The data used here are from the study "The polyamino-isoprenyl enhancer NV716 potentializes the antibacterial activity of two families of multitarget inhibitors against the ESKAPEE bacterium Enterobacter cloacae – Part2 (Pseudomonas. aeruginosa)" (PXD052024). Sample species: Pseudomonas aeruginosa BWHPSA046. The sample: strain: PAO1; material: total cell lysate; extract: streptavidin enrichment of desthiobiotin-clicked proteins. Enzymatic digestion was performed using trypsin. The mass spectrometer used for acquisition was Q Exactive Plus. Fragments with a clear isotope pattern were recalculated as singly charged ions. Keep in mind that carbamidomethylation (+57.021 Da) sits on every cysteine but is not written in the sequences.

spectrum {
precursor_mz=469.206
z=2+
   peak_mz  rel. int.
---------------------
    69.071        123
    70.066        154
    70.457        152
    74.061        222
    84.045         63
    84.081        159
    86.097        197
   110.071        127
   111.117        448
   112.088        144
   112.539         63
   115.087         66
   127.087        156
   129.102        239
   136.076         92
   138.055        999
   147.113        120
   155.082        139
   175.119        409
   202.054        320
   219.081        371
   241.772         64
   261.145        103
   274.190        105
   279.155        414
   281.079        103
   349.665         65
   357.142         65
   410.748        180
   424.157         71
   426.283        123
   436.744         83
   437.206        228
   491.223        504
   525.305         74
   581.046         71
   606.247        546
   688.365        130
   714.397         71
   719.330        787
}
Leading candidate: AM[Oxidation]LDGSGDR
How sure: 0.99
Runners-up: n/a
Modifications: oxidation on M2
Theoretical neutral mass: 936.3971 Da
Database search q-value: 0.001
Source protein: Pyruvate dehydrogenase E1 component (aceE, Q59637)
Protein positions: 476-484
Precursor neutral mass: 936.397 Da
Order not shown by the fragments: A1-M2, G5-D8
Peak assignments:
86.10	immonium L/I
112.09	immonium R-NH3
155.08	b2-CH4SO
175.12	y1
219.08	b2
437.21	precursor-CH4SO^2+
491.22	y5
606.25	y6
719.33	y7